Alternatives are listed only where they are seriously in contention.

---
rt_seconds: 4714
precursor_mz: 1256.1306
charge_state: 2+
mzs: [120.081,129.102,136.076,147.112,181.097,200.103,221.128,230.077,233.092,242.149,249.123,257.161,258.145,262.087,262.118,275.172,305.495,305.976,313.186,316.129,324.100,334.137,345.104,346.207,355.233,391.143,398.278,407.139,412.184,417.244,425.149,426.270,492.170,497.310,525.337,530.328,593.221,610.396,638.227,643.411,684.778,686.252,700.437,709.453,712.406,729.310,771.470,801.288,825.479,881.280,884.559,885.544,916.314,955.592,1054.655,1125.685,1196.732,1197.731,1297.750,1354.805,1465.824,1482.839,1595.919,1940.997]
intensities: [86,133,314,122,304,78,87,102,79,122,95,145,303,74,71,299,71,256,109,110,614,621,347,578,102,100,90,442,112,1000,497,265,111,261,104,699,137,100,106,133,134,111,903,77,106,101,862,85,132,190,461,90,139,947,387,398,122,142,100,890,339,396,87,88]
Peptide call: YC(cam)TFNDDIQGTAAVALAGLLAAQK
Conf.: near certain
Theoretical neutral mass: 2510.2475 Da | Mass error: -0.3 ppm | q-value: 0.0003 | Species: Homo sapiens | Precursor neutral mass: 2510.247 Da
Fragment matches:
y_1	147.112
y_2	275.172
y_3	346.207
y_4	417.244
y_5	530.328
y_6	643.411
y_7	700.437
y_8	771.470
y_9	884.559
y_10	955.592
y_11	1054.655
y_12	1125.685
y_13	1196.732
y_15	1354.805
y_16	1482.839
y_17	1595.919
b_2	324.100
b_3	425.149
b_5	686.252
b_6	801.288
b_7	916.314
y_1-H2O	129.102
y_2-H2O	257.161
y_2-NH3	258.145
y_16-NH3	1465.824
b_3-H2O	407.139
AQ internal	200.103
TF-CO internal	221.128
ND internal	230.077
IQ internal	242.149
TF internal	249.123
C(cam)T internal	262.087
FN internal	262.118
AAVA internal	313.186
NDD internal	345.104
AVAL internal	355.233
FNDD internal	492.170
imm. F	120.081
imm. Y	136.076
y_13 M+1	1197.731

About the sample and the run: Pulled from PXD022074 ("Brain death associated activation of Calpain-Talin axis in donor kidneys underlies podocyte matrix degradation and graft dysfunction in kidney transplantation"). Species sampled: Homo sapiens. Sample details: run type: fraction series; material: kidney cortex biopsy, pooled; fraction: gel slice 11. The enzyme used for digestion was trypsin. The peptides were measured on Q Exactive HF.